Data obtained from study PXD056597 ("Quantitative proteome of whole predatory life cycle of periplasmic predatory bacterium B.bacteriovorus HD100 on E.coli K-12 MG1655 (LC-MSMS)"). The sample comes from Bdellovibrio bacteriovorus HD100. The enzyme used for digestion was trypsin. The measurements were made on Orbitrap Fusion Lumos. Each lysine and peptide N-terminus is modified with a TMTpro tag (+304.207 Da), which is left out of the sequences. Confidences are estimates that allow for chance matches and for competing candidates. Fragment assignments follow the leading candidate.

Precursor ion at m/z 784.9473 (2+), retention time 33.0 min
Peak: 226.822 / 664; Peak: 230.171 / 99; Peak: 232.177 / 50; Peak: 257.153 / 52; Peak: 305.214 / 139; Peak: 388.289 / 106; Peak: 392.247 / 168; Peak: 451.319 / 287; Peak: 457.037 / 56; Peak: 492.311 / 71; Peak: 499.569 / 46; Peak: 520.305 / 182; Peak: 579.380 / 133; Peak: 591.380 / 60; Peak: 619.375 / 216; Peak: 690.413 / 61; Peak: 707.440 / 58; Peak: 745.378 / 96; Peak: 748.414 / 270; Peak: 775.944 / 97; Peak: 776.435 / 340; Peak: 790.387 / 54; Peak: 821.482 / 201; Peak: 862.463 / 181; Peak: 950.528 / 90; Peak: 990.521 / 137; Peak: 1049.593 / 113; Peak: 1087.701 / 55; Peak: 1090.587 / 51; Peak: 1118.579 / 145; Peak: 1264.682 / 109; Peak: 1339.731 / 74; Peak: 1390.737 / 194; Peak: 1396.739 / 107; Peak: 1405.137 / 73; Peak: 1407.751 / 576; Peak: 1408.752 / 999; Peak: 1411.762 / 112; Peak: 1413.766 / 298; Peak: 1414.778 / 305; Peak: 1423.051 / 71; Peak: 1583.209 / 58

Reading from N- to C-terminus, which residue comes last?
Lysine (K)

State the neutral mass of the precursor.
Neutral mass: 1567.880 Da; formula: (m/z − 1.00728) × 2.

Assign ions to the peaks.
m/z 451.319: y1
m/z 579.380: y2
m/z 707.440: y3
m/z 821.482: y4
m/z 950.528: y5
m/z 1049.593: y6
m/z 392.247: b1
m/z 520.305: b2
m/z 619.375: b3
m/z 748.414: b4
m/z 862.463: b5
m/z 990.521: b6
m/z 1118.579: b7
m/z 690.413: y3-NH3
m/z 492.311: a2
m/z 591.380: a3
m/z 1090.587: a7
m/z 775.944: precursor-H2O(2+)
m/z 776.435: precursor-NH3(2+)
m/z 305.214: cleaved tag

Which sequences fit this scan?
- SQVENQQK [99%]

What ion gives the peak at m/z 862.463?
The peak at m/z 862.463 is the ion b5, which here means the first 5 residues (SQVEN), charge 1+.